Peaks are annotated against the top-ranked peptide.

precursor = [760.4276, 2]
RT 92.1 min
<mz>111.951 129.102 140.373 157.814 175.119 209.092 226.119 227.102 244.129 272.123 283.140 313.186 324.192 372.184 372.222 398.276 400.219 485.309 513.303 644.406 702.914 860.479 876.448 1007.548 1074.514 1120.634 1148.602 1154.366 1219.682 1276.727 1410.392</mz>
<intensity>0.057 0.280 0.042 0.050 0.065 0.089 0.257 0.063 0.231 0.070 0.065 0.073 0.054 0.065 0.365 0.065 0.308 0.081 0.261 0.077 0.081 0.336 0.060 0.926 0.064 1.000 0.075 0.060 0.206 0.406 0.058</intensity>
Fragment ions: 175.12 is y1 +R, 644.41 is y6, 860.48 is y8 +TD, 1007.55 is y9 +F, 1120.63 is y10 +I, 1276.73 is y12 +GV, 702.91 is y13(2+) +K, 244.13 is b2 +DK, 400.22 is b4 +GV, 513.30 is b5 +I, 876.45 is b8 +FTD, 226.12 is b2-H2O, 227.10 is b2-NH3, 283.14 is b3-H2O, 372.22 is a4, 485.31 is a5, 398.28 is internal KGVI
Peptide call: DKGVIFTDILTAAR, 99%
Calculated mass: 1518.8406 Da; Bond coverage: 7 of 13; From protein: Iron-sulfur cluster assembly protein SufD (sufD, O32165); Location: 111-124; Order taken from the database: G3-V4, T7-D8, I9-A13

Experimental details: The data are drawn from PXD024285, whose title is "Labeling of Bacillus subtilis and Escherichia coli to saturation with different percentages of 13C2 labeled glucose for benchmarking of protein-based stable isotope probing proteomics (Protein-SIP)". Organisms in this study: Escherichia coli and Bacillus subtilis subsp. subtilis 6051-HGW. The sample: strain: ATCC 6051; material: cells; medium: Bacillus minimal medium with glucose; treatment: glucose-2-13C labeling; dose: 0% 13C2 glucose (natural abundance). Enzyme used for proteolysis: trypsin. For these measurements the instrument was Q Exactive Plus and fragmentation was done by HCD.